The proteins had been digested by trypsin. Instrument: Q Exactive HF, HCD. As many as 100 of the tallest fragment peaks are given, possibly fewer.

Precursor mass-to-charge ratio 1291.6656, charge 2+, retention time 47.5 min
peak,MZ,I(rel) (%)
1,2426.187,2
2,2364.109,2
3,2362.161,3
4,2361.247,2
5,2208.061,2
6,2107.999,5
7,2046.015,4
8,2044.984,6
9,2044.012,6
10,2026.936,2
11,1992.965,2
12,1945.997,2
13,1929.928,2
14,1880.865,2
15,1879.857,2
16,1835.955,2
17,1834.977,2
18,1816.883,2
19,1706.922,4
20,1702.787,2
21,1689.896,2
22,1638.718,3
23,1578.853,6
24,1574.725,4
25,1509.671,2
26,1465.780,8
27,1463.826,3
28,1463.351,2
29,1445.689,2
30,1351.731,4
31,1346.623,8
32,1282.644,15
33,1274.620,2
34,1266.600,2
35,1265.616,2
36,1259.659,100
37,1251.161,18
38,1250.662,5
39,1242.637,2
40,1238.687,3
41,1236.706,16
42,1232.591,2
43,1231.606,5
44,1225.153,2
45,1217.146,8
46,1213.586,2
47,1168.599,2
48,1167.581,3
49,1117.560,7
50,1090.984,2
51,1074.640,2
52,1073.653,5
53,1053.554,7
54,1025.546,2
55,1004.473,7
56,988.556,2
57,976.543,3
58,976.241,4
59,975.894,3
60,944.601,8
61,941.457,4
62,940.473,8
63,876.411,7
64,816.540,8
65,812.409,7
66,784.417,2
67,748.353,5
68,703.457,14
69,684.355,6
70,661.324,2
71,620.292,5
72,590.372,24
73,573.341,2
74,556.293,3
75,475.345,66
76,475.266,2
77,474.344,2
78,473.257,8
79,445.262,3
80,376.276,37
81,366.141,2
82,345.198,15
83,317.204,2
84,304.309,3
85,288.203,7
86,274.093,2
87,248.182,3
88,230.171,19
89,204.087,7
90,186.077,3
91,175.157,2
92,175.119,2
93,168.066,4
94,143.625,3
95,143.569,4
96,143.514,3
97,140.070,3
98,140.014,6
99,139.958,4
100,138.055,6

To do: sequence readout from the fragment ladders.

At charge 2+, a precursor m/z of 1291.6656 gives a neutral mass of 2581.317 Da.

The y ions, taken from the C-terminus, build up from water plus a proton (19.018):
y1 376.276: +357.258 = K(+229.16)
y2 475.345: +99.069 = V
y3 590.372: +115.027 = D
y4 703.457: +113.085 = L/I
y5 816.540: +113.083 = L/I
y6 944.601: +128.061 = Q
y7 1073.653: +129.052 = E
y8 1236.706: +163.053 = Y
y9 1351.731: +115.025 = D
y10 1465.780: +114.049 = N
y11 1578.853: +113.073 = L/I
y12 1706.922: +128.069 = Q
y13 1834.977: +128.055 = Q
The whole peptide (MH+) lies 747.35 above the last y ion, matching a gap, not read here

b series read N-terminus first; origin at a proton (1.007):
b1 345.198: +344.191 = D with the terminal +229.16
b2 473.257: +128.059 = Q
b3 620.292: +147.035 = M(+15.99)
b4 748.353: +128.061 = Q
b5 876.411: +128.058 = Q
b6 1004.473: +128.062 = Q
b7 1117.560: +113.087 = L/I
b8 1231.606: +114.046 = N
b9 1346.623: +115.017 = D
b11 1638.718: +292.095 = a mass that would fit E + Y
b13 1879.857: +241.139 = a mass that would fit L/I + Q

With a calculated mass of 2581.310 Da, [TMT6plex]-DQM[Oxidation]QQQLNDYEQLLDVK[TMT6plex] is the matched peptide. Telling L from I takes more than these masses.

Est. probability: 0.99
Fragment assignments:
- y1, 376.276
- y2, 475.345
- y3, 590.372
- y4, 703.457
- y5, 816.540
- y6, 944.601
- y7, 1073.653
- y8, 1236.706
- y9, 1351.731
- y10, 1465.780
- y11, 1578.853
- y12, 1706.922
- y13, 1834.977
- b1, 345.198
- b2, 473.257
- b3, 620.292
- b4, 748.353
- b5, 876.411
- b6, 1004.473
- b7, 1117.560
- b8, 1231.606
- b9, 1346.623
- b11, 1638.718
- b13, 1879.857
- b14, 1992.965
- b15, 2107.999
- y3-NH3, 573.341
- y12-NH3, 1689.896
- y14-NH3, 1945.997
- b3-CH4SO, 556.293
- b4-CH4SO, 684.355
- b5-CH4SO, 812.409
- b6-CH4SO, 940.473
- b7-CH4SO, 1053.554
- b8-H2O, 1213.586
- b10-CH4SO, 1445.689
- b11-CH4SO, 1574.725
- b12-CH4SO, 1702.787
- a1, 317.204
- a2, 445.262
- precursor-CH4SO²⁺, 1259.659
- cleaved tag, 230.171
- b13 isotope, 1880.865